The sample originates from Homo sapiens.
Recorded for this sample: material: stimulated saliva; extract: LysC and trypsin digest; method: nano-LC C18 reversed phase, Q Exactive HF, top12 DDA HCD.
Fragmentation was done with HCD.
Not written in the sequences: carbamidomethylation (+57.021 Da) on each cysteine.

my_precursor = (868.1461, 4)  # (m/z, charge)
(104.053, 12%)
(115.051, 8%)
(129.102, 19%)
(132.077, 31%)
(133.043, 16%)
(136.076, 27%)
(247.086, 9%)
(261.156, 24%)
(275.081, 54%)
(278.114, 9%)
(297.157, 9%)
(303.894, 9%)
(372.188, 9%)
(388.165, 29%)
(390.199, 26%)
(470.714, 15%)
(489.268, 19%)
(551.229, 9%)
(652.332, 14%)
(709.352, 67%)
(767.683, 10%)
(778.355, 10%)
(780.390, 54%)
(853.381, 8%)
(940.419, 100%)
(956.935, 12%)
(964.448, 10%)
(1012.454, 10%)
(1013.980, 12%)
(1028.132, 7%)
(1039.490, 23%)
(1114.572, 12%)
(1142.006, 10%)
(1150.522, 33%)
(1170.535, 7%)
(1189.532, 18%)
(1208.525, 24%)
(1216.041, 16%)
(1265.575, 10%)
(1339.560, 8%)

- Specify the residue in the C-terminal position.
  Lysine (K).

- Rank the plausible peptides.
  1. NCLYNIDAKPEEPHFVQEDMVCAGYVEGGK (prob. 99%)

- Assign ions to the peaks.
  m/z 104.053: imm M
m/z 115.051: GG internal
m/z 129.102: y1-H2O
m/z 133.043: imm C(cam)
m/z 136.076: imm Y
m/z 247.086: a2
m/z 261.156: y3
m/z 275.081: b2
m/z 278.114: YN internal
m/z 372.188: y4-H2O
m/z 388.165: b3
m/z 390.199: y4
m/z 470.714: y9++
m/z 489.268: y5
m/z 551.229: b4
m/z 652.332: y6
m/z 709.352: y7
m/z 778.355: b6
m/z 780.390: y8
m/z 940.419: y9
m/z 964.448: b16++
m/z 1028.132: y27+++
m/z 1039.490: y10
m/z 1142.006: b19-NH3++
m/z 1150.522: b19++
m/z 1170.535: y11
m/z 1189.532: y21++
m/z 1216.041: b20++
m/z 1265.575: b21++